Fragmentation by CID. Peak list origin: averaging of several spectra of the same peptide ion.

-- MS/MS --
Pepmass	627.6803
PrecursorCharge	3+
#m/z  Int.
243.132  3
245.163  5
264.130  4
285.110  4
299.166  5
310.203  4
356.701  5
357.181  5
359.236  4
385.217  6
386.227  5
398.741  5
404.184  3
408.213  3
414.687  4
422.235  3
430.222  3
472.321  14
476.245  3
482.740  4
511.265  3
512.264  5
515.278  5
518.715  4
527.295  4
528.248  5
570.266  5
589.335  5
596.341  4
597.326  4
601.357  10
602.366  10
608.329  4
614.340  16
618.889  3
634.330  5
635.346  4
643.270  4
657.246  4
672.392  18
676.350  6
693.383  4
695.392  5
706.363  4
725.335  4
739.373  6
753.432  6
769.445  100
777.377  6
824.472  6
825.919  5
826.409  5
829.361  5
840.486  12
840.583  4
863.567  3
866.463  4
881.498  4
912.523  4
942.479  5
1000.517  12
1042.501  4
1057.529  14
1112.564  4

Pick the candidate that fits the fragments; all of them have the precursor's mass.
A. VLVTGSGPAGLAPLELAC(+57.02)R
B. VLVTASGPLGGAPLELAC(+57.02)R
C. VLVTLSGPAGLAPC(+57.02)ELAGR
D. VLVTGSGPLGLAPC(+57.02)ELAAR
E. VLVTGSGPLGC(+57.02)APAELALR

Answer: E

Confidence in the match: 0.99
Fragment ions: y7 = 769.45 | y6 = 672.39 | b7 = 614.34 | y4 = 472.32 | y10 = 1057.53 | y8 = 840.49 | y9 = 1000.52 | y5 = 601.36 | y7²⁺ = 385.22 | b9 = 824.47 | y17-NH3²⁺ = 826.41 | y17-H2O²⁺ = 825.92 | y12²⁺ = 634.33 | b7-H2O = 596.34 | y14²⁺ = 706.36 | b8-H2O = 693.38 | b10 = 881.50 | y3 = 359.24 | b12 = 1112.56 | EL internal = 243.13